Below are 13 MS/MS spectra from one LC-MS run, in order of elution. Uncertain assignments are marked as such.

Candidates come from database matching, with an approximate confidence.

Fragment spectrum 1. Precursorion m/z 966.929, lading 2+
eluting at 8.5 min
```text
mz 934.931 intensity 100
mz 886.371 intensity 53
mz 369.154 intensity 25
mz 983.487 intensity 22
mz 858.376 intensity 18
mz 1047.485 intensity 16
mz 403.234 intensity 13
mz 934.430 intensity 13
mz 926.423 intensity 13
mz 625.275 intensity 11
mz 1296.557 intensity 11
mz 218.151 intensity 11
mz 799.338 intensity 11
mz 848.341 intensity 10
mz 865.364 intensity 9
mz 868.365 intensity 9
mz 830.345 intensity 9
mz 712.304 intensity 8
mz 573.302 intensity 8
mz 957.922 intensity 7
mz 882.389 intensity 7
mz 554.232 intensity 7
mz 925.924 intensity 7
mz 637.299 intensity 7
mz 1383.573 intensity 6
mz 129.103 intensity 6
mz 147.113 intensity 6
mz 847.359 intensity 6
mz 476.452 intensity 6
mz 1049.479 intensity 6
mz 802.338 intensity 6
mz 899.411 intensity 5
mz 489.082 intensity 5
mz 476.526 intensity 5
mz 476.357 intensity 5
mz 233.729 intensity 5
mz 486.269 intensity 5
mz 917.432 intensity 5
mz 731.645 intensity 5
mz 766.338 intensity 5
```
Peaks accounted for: y1 +K at 147.11, y2 +A at 218.15, y4 +GQ at 403.23, y6 +SM[Oxidation] at 637.30, y7 +E at 766.34, y10 +PPS at 1047.49, b3 +RN[Ammonia-loss]D at 369.15, b5 +GQ at 554.23, b6 +A at 625.28, b7 +S at 712.30, b8 +S at 799.34, b9 +S at 886.37, b13 at 1296.56, b14 +S at 1383.57, y1-H2O at 129.10, y5-CH4SO at 486.27, y6-CH4SO at 573.30, y10-CH4SO at 983.49, b9-H2O at 868.37, a9 at 858.38, p-CH4SO 2+ at 934.93, p-H2O 2+ at 957.92
Rank 1: RN[Ammonia-loss]DGQASSSPPSESM[Oxidation]GQAK
Match probability: 70%
Close rivals: something else (prob. 30%)
Measured neutral mass: 1931.843 Da

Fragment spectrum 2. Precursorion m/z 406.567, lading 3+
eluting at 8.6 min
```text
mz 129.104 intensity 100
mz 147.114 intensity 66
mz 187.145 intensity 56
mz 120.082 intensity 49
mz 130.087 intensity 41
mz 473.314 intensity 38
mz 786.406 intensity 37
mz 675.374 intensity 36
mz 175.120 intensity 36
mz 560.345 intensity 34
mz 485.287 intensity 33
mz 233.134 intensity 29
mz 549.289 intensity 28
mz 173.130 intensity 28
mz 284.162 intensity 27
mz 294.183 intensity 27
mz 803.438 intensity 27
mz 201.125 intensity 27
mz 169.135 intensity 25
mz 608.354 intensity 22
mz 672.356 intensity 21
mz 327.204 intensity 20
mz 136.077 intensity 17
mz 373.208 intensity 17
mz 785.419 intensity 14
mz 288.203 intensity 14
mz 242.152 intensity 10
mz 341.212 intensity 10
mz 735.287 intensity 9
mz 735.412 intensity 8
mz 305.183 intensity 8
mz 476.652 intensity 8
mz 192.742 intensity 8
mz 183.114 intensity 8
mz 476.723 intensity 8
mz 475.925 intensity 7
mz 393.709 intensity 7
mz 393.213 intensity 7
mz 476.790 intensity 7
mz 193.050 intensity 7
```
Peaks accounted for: y1 +K at 147.11, y4 +PTK at 473.31, y5 +S at 560.35, y6 +N[Deamidated] at 675.37, y7 +Q at 803.44, b2 +LS at 201.13, y1-H2O at 129.10, y1-NH3 at 130.09, y7-H2O at 785.42, y7-NH3 at 786.41, y7-H2O 2+ at 393.21, y7-NH3 2+ at 393.71, b2-H2O at 183.11, b3-H2O at 284.16, a2 at 173.13, internal IQ at 242.15, internal PTK at 327.20
Rank 1: LSTIQN[Deamidated]SPTKK
Match probability: 99%
Formula: C52H92N14O19; Explained intensity: 54%; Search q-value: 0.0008; Measured neutral mass: 1216.679 Da

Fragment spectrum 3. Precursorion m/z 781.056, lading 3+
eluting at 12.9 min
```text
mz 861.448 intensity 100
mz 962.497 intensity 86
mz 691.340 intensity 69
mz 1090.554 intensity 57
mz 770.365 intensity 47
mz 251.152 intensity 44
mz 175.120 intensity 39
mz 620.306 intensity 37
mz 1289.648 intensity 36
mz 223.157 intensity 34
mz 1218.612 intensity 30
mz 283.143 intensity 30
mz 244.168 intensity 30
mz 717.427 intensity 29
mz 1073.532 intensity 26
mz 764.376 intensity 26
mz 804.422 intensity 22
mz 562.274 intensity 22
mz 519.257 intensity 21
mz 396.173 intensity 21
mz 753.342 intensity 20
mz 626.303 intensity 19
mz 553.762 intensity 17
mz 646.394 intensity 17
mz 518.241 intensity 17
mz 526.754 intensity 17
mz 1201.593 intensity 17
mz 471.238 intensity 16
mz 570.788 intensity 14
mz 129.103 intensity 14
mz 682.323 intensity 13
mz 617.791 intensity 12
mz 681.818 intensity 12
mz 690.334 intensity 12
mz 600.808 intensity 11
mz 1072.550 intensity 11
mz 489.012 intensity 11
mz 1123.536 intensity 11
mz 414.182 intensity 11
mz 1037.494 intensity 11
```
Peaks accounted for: y1 +R at 175.12, y4 +NTE at 519.26, y5 +T at 620.31, y6 +A at 691.34, y7 +L at 804.42, y8 +G at 861.45, y9 +T at 962.50, y10 +Q at 1090.55, y11 +Q at 1218.61, y12 +A at 1289.65, b2 +HL at 251.15, b3 +M[Dioxidation] at 414.18, b6 +KNN at 770.37, b9 2+ +PGQ at 526.75, b10 +A at 1123.54, b10 2+ at 562.27, b11 2+ +Q at 626.30, b12 2+ +Q at 690.33, y10-H2O at 1072.55, y10-NH3 at 1073.53, y11-NH3 at 1201.59, y11-H2O 2+ at 600.81, y19-NH3 2+ at 1037.49, b3-H2O at 396.17, b6-NH3 at 753.34, b9-NH3 2+ at 518.24, b10-NH3 2+ at 553.76, b11-NH3 2+ at 617.79, b12-NH3 2+ at 681.82, a2 at 223.16, internal PGQ at 283.14, b12-NH3 2+ isotope at 682.32
Rank 1: HLM[Dioxidation]KNNPGQAQQTGLATNTER
Match probability: 85%
Close rivals: something else (prob. 15%)
Formula: C94H157N33O35S; Explained intensity: 86%; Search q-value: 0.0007; Measured neutral mass: 2340.146 Da

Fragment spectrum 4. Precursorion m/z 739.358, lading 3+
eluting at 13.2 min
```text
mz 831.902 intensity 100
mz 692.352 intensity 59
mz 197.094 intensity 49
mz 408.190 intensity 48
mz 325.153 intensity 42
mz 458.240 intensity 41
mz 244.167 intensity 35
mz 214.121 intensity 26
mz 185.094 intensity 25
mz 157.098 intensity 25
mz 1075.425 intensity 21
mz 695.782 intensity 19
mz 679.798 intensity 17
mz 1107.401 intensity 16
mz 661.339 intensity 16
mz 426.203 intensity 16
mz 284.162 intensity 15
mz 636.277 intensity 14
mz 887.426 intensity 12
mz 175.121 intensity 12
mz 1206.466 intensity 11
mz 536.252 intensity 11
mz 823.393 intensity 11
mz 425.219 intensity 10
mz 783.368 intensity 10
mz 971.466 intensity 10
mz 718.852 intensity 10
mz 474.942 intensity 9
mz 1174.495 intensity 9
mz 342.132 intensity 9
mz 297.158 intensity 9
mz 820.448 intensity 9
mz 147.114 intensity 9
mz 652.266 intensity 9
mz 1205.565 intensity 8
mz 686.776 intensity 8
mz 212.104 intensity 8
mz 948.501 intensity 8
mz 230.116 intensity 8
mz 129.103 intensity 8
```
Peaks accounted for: y1 +R at 175.12, y4 +PGE at 458.24, y6 +PH at 692.35, y7 +K at 820.45, y8 +Q at 948.50, y12 2+ at 661.34, y13 2+ +D at 718.85, y14 2+ +E at 783.37, y15 2+ +P at 831.90, b2 +VN[Ammonia-loss] at 197.09, b3 +Q at 325.15, b4 +T at 426.20, y15-NH3 2+ at 823.39, y16-NH3 2+ at 887.43, b4-H2O at 408.19, b5-H2O at 536.25, a3 at 297.16, internal QT-H2O at 212.10, internal QT at 230.12, internal PED at 342.13
Rank 1: VN[Ammonia-loss]QTQPEDTSGQQKPHPGER
Match probability: 60%
Close rivals: VNQ[Ammonia-loss]TQPEDTSGQQKPHPGER (prob. 10%); something else (prob. 30%)
The site of the modification is ambiguous.
Measured neutral mass: 2215.052 Da

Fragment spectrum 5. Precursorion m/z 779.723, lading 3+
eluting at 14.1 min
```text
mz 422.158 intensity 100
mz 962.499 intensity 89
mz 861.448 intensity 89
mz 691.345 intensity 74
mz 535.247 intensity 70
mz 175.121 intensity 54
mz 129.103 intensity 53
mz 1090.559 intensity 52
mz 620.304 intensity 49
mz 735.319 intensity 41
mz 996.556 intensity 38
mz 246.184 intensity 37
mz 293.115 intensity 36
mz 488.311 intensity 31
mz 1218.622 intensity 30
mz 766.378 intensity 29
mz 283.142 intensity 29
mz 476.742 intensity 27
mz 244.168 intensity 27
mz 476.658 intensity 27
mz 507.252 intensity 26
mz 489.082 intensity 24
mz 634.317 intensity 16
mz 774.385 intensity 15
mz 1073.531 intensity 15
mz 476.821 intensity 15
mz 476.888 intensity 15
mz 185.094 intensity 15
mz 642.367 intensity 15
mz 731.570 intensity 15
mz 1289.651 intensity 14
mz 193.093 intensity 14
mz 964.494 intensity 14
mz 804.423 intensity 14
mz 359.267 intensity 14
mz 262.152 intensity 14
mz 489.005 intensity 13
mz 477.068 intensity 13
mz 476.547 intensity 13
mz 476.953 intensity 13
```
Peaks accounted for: y1 +R at 175.12, y5 at 620.30, y6 +A at 691.35, y7 +L at 804.42, y8 +G at 861.45, y9 +T at 962.50, y10 +Q at 1090.56, y11 +Q at 1218.62, y12 +A at 1289.65, y18 2+ at 964.49, b6 at 766.38, y10-NH3 at 1073.53, b5-H2O at 634.32, internal PGQ at 283.14
Rank 1: [Formyl]-HLMKNNPGQAQQTGLATNTER
Match probability: 75%
Close rivals: HLMK[Formyl]NNPGQAQQTGLATNTER (prob. 5%); something else (prob. 20%)
The site of the modification is ambiguous.
Measured neutral mass: 2336.147 Da

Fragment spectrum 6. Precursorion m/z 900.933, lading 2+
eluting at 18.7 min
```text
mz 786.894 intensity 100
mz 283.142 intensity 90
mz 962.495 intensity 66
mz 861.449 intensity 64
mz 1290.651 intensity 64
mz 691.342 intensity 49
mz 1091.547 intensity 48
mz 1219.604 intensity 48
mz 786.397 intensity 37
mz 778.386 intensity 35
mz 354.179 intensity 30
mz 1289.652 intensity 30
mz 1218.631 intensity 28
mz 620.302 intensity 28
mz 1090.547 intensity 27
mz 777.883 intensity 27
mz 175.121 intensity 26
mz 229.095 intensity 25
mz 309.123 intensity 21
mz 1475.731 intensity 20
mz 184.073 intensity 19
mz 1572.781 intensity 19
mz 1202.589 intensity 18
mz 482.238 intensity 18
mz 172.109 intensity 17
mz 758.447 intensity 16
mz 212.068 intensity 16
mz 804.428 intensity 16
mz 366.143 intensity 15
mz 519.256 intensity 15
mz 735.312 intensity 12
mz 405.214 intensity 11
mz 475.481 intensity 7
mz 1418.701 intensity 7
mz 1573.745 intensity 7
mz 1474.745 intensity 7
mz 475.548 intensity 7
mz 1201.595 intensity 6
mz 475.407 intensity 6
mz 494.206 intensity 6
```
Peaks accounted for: y1 +R at 175.12, y3 +TE at 405.21, y4 +N at 519.26, y5 +T at 620.30, y6 +A at 691.34, y7 +L at 804.43, y8 +G at 861.45, y9 +T at 962.50, y10 +Q[Deamidated] at 1091.55, y11 +Q at 1219.60, y12 +A at 1290.65, y13 +Q at 1418.70, y14 +G at 1475.73, y15 +P at 1572.78, y15 2+ at 786.89, b2 +NN at 229.10, y11-H2O at 1201.60, y11-NH3 at 1202.59, y15-H2O 2+ at 777.88, y15-NH3 2+ at 778.39, b2-NH3 at 212.07, b3-NH3 at 309.12, b4-NH3 at 366.14, b5-NH3 at 494.21, internal PGQ at 283.14, internal PGQA at 354.18, internal PGQAQ at 482.24
Rank 1: NNPGQAQQ[Deamidated]TGLATNTER
Match probability: 90%
Close rivals: NNPGQAQ[Deamidated]QTGLATNTER (prob. 10%)
The site of the modification is ambiguous.
Formula: C71H117N25O30; Explained intensity: 80%; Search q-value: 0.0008; Measured neutral mass: 1799.851 Da

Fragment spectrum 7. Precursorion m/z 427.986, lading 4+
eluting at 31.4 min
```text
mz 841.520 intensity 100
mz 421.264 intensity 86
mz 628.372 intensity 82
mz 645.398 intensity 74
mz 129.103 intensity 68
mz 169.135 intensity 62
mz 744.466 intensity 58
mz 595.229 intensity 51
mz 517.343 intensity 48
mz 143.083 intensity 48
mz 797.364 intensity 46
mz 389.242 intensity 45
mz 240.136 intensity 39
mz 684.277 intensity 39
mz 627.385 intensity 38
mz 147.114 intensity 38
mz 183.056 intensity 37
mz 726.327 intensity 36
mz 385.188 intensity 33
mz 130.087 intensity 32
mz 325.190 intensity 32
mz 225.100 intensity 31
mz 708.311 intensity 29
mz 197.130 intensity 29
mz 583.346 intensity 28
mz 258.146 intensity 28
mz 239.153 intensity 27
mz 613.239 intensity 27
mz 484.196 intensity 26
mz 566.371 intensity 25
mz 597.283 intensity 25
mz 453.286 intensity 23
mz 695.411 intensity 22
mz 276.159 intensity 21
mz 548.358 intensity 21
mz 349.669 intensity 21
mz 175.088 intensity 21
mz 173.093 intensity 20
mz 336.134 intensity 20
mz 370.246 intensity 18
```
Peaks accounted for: y1 +K at 147.11, y2 +E at 276.16, y3 +L at 389.24, y4 +K at 517.34, y5 +Q at 645.40, y6 +V at 744.47, y7 +P at 841.52, y7 2+ at 421.26, b2 +AA at 143.08, y1-H2O at 129.10, y1-NH3 at 130.09, y2-H2O at 258.15, y5-H2O at 627.39, y5-NH3 at 628.37, internal PV-CO at 169.14, internal PV at 197.13, internal SH at 225.10, internal PVQ at 325.19, internal QKL at 370.25, internal PVQK at 453.29, internal SHW[Oxidation]G at 484.20, internal PVQKL at 566.37, internal PVQKLE at 695.41
Rank 1: AAESHW[Oxidation]GLPVQKLEK
Match probability: 55%
Close rivals: AAESH[Oxidation]WGLPVQKLEK (prob. 20%); something else (prob. 25%)
The site of the modification is ambiguous.
Measured neutral mass: 1707.915 Da

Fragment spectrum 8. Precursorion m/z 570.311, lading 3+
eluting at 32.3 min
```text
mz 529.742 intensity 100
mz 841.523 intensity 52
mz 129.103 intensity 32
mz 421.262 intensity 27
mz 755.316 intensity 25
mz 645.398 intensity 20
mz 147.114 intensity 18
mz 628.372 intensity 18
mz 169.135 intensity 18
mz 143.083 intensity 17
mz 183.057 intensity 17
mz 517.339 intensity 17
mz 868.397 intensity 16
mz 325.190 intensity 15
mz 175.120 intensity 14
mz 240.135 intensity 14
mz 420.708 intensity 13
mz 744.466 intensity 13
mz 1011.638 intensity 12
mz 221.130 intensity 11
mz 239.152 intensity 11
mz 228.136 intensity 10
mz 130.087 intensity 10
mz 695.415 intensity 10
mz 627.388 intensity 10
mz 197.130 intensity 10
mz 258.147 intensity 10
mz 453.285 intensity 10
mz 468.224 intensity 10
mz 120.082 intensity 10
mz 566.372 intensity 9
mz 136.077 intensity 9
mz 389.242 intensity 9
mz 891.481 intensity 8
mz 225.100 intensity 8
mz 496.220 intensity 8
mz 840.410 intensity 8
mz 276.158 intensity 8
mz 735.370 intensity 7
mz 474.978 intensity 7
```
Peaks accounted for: y1 +K at 147.11, y2 +E at 276.16, y3 +L at 389.24, y4 +K at 517.34, y5 +Q at 645.40, y6 +V at 744.47, y7 +P at 841.52, y7 2+ at 421.26, b2 +AA at 143.08, b5 +ESH at 496.22, b7 +W[Oxidation]G at 755.32, b8 +L at 868.40, y1-H2O at 129.10, y1-NH3 at 130.09, y2-H2O at 258.15, y5-H2O at 627.39, y5-NH3 at 628.37, a5 at 468.22, a8 at 840.41, internal PV-CO at 169.14, internal PV at 197.13, internal SH at 225.10, internal VQ at 228.14, internal PVQ at 325.19, internal PVQK at 453.29, internal PVQKL at 566.37, internal PVQKLE at 695.42
Rank 1: AAESHW[Oxidation]GLPVQKLEK
Match probability: 70%
Close rivals: something else (prob. 30%)
Measured neutral mass: 1707.911 Da

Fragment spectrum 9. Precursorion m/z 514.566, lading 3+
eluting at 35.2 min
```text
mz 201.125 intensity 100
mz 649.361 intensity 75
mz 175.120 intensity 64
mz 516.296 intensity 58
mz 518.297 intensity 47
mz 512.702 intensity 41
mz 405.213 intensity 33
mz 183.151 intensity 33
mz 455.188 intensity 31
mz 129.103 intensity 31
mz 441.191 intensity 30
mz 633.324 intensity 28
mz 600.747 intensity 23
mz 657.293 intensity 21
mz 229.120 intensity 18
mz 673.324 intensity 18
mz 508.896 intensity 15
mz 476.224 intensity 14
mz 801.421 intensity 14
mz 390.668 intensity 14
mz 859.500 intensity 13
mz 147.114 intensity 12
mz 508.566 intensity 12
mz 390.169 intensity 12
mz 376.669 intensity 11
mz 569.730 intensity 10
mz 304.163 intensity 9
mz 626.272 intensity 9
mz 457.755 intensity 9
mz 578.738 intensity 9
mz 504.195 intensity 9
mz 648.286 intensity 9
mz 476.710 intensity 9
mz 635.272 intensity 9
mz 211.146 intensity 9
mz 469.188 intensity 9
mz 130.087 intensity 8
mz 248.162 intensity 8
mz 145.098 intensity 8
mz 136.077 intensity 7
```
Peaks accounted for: y1 +R at 175.12, y2 +E at 304.16, y3 +T at 405.21, y4 +L at 518.30, y5 +D at 633.32, y10 2+ at 600.75, y11 2+ +L at 657.29, y12 3+ +L at 476.22, b2 +DL at 229.12, y8-H2O 2+ at 512.70, y11-H2O 2+ at 648.29, a2 at 201.13, p-H2O 3+ at 508.57, p-NH3 3+ at 508.90
Rank 1: DLLASQNEDLTER, carrying a calcium ion in place of two protons (+37.947 Da) at an undetermined site
Match probability: 90%
Measured neutral mass: 1540.676 Da

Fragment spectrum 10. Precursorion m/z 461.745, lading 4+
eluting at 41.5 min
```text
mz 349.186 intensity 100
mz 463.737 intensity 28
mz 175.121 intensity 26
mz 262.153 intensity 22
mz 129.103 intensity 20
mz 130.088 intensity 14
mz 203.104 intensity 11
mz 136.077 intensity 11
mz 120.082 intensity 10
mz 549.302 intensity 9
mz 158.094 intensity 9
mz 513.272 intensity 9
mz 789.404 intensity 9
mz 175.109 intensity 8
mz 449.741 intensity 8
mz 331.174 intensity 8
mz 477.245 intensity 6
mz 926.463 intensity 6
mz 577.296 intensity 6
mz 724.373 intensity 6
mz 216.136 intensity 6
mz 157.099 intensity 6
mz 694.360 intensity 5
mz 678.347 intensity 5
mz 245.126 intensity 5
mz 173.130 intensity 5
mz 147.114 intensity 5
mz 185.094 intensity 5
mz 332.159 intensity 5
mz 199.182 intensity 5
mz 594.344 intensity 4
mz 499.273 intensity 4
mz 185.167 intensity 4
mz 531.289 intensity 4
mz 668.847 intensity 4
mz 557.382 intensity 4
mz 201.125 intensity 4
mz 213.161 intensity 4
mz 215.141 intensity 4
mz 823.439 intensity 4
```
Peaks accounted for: y1 +R at 175.12, y2 +S at 262.15, y3 +S at 349.19, y5 +S[Formyl]L at 577.30, b2 +TT at 203.10, b7 at 789.40, b8 +H at 926.46, b8 2+ at 463.74, b9 2+ +V at 513.27, y1-NH3 at 158.09, y2-NH3 at 245.13, y3-H2O at 331.17, y3-NH3 at 332.16, b2-H2O at 185.09, a2 at 175.11, internal LS-CO at 173.13, internal VL-CO at 185.17, internal LS at 201.13, internal VL at 213.16, internal SK at 216.14
Rank 1: TTSKEELHVLES[Formyl]LSSR
Match probability: 40%
Close rivals: something else (prob. 60%)
Measured neutral mass: 1842.951 Da

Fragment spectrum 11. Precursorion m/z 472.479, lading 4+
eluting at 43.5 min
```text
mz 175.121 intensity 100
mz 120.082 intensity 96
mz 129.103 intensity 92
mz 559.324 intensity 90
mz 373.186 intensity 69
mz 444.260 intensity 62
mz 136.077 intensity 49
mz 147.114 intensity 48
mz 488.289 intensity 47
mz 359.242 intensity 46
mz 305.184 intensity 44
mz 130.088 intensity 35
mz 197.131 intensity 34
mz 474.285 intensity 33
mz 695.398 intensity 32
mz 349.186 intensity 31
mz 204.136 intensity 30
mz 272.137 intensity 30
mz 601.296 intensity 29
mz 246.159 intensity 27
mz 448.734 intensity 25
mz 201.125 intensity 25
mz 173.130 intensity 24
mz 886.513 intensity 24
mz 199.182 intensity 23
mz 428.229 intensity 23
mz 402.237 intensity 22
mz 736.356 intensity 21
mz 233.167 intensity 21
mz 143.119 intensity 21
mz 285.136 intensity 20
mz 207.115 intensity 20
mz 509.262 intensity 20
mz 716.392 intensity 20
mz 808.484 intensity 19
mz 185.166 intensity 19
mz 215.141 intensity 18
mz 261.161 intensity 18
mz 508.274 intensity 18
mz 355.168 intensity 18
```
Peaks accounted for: y1 +R at 175.12, y2 +A at 246.16, y3 +I at 359.24, y4 +E at 488.29, y5 +A at 559.32, b2 +RD at 272.14, b3 +T at 373.19, b5 +VE at 601.30
Rank 1: RDTVETSSDSVIAEIAR + a calcium ion in place of two protons (+37.947 Da) (site open)
Match probability: 90%
Measured neutral mass: 1885.887 Da

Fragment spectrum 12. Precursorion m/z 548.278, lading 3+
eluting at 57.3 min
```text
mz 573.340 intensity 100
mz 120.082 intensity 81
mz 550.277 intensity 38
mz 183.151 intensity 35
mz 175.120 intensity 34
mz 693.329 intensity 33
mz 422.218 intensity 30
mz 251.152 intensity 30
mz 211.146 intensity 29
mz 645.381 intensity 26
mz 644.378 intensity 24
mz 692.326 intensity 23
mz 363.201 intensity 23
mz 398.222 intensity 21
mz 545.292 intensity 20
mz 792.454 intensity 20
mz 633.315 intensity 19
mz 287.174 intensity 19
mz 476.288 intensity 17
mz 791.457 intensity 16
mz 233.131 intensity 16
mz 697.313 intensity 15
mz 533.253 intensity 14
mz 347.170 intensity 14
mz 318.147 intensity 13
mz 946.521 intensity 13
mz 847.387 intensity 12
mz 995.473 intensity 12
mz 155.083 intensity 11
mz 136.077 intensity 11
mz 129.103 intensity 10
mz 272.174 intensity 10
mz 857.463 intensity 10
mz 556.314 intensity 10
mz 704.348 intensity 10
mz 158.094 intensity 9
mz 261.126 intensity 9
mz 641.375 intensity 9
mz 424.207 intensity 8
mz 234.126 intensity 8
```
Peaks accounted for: y1 +R at 175.12, y3 +GW[Trp->Kynurenin] at 422.22, y4 +Q at 550.28, y5 +M[Oxidation] at 697.31, b2 +LP at 211.15, b6 at 641.38, y1-NH3 at 158.09, y4-NH3 at 533.25, y5-CH4SO at 633.32, y6-CH4SO at 704.35, y9-CH4SO at 995.47, b8-H2O at 857.46, a2 at 183.15, internal PYG at 318.15, Imm-F at 120.08, Imm-Y at 136.08
Rank 1: LPLPYGFSAM[Oxidation]QGW[Trp->Kynurenin]R
Match probability: 40%
Close rivals: something else (prob. 60%)
Measured neutral mass: 1641.812 Da

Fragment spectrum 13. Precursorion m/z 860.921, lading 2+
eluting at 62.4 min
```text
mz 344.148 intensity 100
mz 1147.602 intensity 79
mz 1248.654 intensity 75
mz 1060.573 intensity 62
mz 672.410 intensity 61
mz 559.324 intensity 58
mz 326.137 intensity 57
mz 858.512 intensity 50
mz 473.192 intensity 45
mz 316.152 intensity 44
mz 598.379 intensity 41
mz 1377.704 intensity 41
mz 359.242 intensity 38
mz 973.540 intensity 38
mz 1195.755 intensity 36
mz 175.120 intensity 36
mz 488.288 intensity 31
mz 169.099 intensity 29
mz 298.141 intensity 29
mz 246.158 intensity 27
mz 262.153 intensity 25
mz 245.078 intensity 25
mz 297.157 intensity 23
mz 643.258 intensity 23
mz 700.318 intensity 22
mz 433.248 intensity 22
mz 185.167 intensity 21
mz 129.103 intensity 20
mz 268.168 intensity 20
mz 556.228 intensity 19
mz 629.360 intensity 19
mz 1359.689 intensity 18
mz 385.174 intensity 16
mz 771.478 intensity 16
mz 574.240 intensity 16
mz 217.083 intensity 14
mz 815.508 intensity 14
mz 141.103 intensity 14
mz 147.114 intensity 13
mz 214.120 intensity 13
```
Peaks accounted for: y1 +R at 175.12, y2 +A at 246.16, y3 +I at 359.24, y4 +E at 488.29, y5 +A at 559.32, y6 +I at 672.41, y7 +V at 771.48, y8 +S at 858.51, y9 +D at 973.54, y10 +S at 1060.57, y11 +S at 1147.60, y12 +T at 1248.65, y13 +E at 1377.70, b2 +[Formyl]-DT at 245.08, b3 +V at 344.15, b4 +E at 473.19, b5 +T at 574.24, y13-H2O at 1359.69, b3-H2O at 326.14, b5-H2O at 556.23, b6-H2O at 643.26, a2 at 217.08, a3 at 316.15
Rank 1: [Formyl]-DTVETSSDSVIAEIAR
Match probability: 85%
Close rivals: something else (prob. 15%)
Formula: C70H117N19O31; Explained intensity: 72%; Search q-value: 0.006; Measured neutral mass: 1719.827 Da

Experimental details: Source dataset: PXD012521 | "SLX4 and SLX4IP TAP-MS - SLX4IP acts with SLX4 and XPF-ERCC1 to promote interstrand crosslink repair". The biological source of the sample is Homo sapiens. Sample details: strain: HEK293T; material: cells; genotype: stable expression of C-terminal SFB-tagged SLX4IP; treatment: untreated; extract: tandem affinity purification (streptavidin and S-protein beads). Protease used: trypsin. The spectra come from Q Exactive, and fragmentation was by HCD.